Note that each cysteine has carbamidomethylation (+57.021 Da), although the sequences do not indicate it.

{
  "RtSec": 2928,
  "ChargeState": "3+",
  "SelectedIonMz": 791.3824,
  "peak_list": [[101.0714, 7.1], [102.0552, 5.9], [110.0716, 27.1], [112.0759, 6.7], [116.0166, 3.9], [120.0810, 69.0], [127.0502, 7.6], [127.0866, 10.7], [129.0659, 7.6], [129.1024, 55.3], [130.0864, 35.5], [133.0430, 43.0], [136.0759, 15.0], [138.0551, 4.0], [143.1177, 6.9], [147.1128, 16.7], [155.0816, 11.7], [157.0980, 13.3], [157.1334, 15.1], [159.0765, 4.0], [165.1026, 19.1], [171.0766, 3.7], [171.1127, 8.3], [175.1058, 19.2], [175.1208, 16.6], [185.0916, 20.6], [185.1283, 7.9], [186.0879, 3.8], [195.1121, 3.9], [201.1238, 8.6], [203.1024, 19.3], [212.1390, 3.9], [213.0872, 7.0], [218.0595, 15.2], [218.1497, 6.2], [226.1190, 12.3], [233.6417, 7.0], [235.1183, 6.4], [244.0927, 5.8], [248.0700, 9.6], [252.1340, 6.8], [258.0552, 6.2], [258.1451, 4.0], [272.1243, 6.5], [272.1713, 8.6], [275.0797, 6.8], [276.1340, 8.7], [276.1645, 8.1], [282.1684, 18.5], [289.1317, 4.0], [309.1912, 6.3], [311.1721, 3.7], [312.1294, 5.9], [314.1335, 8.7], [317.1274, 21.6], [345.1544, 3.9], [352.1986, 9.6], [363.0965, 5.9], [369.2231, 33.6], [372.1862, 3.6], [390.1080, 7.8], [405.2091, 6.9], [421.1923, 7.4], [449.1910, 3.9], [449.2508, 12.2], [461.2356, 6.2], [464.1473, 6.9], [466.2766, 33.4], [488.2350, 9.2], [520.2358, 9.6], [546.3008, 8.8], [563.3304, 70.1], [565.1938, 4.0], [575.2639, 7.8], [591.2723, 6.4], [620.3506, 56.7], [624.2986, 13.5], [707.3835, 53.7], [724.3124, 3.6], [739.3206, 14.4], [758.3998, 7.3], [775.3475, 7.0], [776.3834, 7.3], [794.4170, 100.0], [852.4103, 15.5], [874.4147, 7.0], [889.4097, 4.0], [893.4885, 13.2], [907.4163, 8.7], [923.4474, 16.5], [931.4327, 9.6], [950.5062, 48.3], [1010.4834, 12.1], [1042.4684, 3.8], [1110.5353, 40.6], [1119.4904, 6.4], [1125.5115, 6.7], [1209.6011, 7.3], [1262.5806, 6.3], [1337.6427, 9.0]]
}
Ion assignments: 175.1208 y1 +R; 272.1713 y2 +P; 369.2231 y3 +P; 466.2766 y4 +P; 233.6417 y4^2; 563.3304 y5 +P; 282.1684 y5^2; 620.3506 y6 +G; 707.3835 y7 +S; 794.4170 y8 +S; 893.4885 y9 +V; 950.5062 y10 +G; 1110.5353 y11 +C; 1209.6011 y12 +V; 203.1024 b2 +TT; 565.1938 b5 +SCD; 907.4163 b8 +TKL; 352.1986 y3-NH3; 449.2508 y4-NH3; 546.3008 y5-NH3; 185.0916 b2-H2O; 272.1243 b3-H2O; 889.4097 b8-H2O; 1042.4684 b21-NH3^2; 175.1058 a2; 127.0866 internal-GP-CO; 129.0659 internal-GA; 129.1024 internal-GV-CO; 143.1177 internal-AV-CO; 155.0816 internal-GP; 157.0980 internal-GV; 171.1127 internal-AV; 186.0879 internal-QG; 195.1121 internal-PP; 218.0595 internal-CG; 248.0700 internal-SC; 252.1340 internal-GPP; 317.1274 internal-VCG; 363.0965 internal-SCD; 464.1473 internal-TSCD; 101.0714 Q immonium; 133.0430 C(cam) immonium
Proposed peptide: TTSCDTKLQGAVCGVSSGPPPPR (secure, 99%)
Modifications: only the fixed ones
Chemical formula: C97H162N30O35S2
Mass error: -0.3 ppm
Cleavages seen: 15 of 22
Protein's organism: Homo sapiens
Neutral mass: 2371.125 Da
Residues the ladder does not order: S3-D5, T6-L8, Q9-A11

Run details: Source species: Homo sapiens. Sample conditions: material: primary fibroblasts; treatment: untreated control; extract: cytoplasmic fraction; method: LC-MS/MS data-dependent, Q Exactive, label-free. Digestion: trypsin. Note that fragmentation was by HCD.